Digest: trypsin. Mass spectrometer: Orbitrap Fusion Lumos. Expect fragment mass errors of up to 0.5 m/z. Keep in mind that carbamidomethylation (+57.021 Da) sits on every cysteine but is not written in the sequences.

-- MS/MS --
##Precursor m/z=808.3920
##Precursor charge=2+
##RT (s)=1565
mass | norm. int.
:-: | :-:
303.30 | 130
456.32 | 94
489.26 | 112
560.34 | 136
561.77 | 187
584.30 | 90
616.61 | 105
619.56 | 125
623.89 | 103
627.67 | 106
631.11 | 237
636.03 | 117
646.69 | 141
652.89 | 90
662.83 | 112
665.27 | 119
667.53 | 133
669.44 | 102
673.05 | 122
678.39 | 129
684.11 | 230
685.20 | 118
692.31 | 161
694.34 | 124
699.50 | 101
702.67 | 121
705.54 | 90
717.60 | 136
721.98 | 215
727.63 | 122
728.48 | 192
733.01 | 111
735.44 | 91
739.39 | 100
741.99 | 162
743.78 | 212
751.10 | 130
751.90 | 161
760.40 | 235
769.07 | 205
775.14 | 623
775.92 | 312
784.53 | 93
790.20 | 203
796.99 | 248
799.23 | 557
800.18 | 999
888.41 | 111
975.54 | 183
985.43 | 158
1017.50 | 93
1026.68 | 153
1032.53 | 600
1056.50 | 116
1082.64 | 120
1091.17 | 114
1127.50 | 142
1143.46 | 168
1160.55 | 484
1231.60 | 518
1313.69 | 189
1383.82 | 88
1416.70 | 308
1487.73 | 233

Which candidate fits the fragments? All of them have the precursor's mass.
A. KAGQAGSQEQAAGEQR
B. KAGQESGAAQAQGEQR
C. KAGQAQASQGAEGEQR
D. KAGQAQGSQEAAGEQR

Answer: D
How many b and y ions match? 16 for A, 9 for B, 13 for C and 20 for D.

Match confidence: secure
Peak annotations: 303.30 is y2; 489.26 is y4; 560.34 is y5; 760.40 is y7; 888.41 is y8; 975.54 is y9; 1032.53 is y10; 1160.55 is y11; 1231.60 is y12; 616.61 is y12++; 1416.70 is y14; 1487.73 is y15; 456.32 is b5; 584.30 is b6; 728.48 is b8; 985.43 is b10; 1056.50 is b11; 1127.50 is b12; 1313.69 is b14; 799.23 is precursor-H2O++